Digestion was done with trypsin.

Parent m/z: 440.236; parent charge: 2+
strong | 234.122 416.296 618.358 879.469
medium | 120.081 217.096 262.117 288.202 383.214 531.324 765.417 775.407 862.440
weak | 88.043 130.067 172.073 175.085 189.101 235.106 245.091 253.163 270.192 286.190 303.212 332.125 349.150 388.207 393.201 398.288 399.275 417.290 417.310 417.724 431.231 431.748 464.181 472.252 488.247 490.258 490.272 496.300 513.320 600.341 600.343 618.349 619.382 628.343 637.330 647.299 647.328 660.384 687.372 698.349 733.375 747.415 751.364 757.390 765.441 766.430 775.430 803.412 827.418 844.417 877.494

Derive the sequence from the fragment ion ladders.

The precursor, m/z 440.236 with charge state 2+, has neutral mass 878.457 Da.

The y-ion series, read from the C-terminus, with a start of 19.018 (water plus a proton):
y2 303.212: +284.194 = perhaps K + R (order unknown)
y3 416.296: +113.084 = L/I
y4 531.324: +115.028 = D
y5 618.358: +87.034 = S
y6 765.417: +147.059 = F
Gap between the last y ion and the whole peptide (MH+): 114.05 = N

b ladder as read from the N-terminus, with a proton (1.007) as the base:
b2 262.117: +261.110 = perhaps F + N (order unknown)
b3 349.150: +87.033 = S
b4 464.181: +115.031 = D
b6 733.375: +269.194 = perhaps L/I + R (order unknown)
MH+ minus water minus the last b ion: 128.08 = K

From b 733.375, y 303.212 and the neutral mass: 156.12 = R

The matched sequence, NFSDIRK, has a theoretical mass of 878.461 Da. Caveat: nothing in these steps tells L from I.

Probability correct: 0.99
Marked peaks:
120.081 → imm(F)
217.096 → internal FS-H2O
234.122 → a2
235.106 → internal FS
245.091 → b2-NH3
262.117 → b2
270.192 → internal IR
286.190 → y2-NH3
303.212 → y2
332.125 → b3-NH3
349.150 → b3
383.214 → y6^2
398.288 → y3-H2O
399.275 → y3-NH3
416.296 → y3
431.231 → precursor-H2O^2
464.181 → b4
472.252 → internal SDIR
513.320 → y4-H2O
531.324 → y4
600.343 → y5-H2O
618.358 → y5
733.375 → b6
747.415 → y6-H2O
765.417 → y6
879.469 → precursor